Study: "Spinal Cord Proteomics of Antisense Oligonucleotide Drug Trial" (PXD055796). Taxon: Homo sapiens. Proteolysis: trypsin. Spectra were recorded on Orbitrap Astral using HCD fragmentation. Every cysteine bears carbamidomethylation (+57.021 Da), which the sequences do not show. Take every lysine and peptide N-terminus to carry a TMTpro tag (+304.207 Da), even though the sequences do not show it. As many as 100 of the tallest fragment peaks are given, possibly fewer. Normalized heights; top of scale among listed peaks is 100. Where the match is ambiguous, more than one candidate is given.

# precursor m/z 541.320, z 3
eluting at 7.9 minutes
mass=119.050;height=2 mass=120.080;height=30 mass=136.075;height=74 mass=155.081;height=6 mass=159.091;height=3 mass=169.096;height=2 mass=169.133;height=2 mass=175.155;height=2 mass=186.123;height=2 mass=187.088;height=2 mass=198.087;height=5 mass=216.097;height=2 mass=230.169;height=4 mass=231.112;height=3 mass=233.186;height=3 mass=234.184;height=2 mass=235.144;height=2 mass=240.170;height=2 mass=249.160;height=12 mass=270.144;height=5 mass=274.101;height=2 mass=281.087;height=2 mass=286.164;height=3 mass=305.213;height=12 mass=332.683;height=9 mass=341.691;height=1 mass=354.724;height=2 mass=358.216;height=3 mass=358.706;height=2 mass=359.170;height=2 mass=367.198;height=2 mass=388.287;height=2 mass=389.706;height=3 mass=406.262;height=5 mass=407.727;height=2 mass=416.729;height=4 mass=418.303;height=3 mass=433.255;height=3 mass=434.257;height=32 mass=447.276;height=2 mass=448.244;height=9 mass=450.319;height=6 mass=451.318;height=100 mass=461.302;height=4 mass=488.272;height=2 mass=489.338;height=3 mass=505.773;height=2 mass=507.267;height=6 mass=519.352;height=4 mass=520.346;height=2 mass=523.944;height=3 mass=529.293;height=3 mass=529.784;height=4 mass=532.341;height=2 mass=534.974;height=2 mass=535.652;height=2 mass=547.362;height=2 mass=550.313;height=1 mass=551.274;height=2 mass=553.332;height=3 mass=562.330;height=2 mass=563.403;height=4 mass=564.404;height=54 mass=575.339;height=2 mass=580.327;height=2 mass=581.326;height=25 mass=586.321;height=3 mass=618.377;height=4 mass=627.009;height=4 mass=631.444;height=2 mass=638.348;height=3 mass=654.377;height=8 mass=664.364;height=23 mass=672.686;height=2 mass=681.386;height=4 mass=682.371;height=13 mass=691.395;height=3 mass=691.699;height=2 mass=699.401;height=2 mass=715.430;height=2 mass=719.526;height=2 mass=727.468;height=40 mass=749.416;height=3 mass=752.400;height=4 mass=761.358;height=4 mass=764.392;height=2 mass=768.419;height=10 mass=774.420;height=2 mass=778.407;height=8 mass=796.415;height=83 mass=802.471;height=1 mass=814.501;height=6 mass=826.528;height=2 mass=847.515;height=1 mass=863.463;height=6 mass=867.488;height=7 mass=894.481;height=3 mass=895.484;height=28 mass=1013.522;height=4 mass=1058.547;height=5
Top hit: EFTNVYIK
Probability: 99%
Chemical formula: C64[13C]14H122N12[15N]4O20
Theoretical neutral mass: 1620.9372 Da
Matched intensity: 71%
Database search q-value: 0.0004
Order taken from the database: none
Fragment matches:
| m/z | ion |
|---|---|
| 451.318 | y1 |
| 796.415 | b4 |
| 136.075 | imm Y |
| 564.404 | y2 |
| 727.468 | y3 |
| 434.257 | b1 |
| 120.080 | imm F |
| 895.484 | b5 |
| 581.326 | b2 |
| 664.364 | b3-18 |
| 682.371 | b3 |
| 305.213 | whole tag |
| 768.419 | a4 |
| 778.407 | b4-18 |
| 654.377 | a3 |
| 867.488 | a5 |
| 198.087 | internal TN-18 |
| 1058.547 | b6 |
| 406.262 | a1 |
| 553.332 | a2 |
| 216.097 | internal TN |
| 826.528 | y4 |